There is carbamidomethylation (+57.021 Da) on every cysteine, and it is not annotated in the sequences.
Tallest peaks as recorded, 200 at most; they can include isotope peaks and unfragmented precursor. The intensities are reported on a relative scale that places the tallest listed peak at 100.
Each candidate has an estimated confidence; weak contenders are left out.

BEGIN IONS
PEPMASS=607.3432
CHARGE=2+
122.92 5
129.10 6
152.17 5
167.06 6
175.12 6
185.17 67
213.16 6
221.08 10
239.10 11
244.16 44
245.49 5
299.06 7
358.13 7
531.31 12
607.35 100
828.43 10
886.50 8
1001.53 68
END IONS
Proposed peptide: LVDNQITSVPK
Posterior probability: 90%
PTMs: none; Precursor error: +0.4 ppm; Explained intensity: 83%; Protein: Toll-like receptor 6 (LOC113498112, A0A7E5VZU5); Position in protein: 490-500
Peak labels: 129.10 (y_1-H2O), 185.17 (a_2), 213.16 (b_2), 244.16 (y_2), 358.13 (int. DNQ), 531.31 (y_5), 607.35 (parent(2+)), 886.50 (y_8), 1001.53 (y_9)

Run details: The study's record names Spodoptera frugiperda and Trichoplusia ni. Digestion: trypsin. Where isotope peaks gave a fragment's charge, it was converted to its singly charged m/z.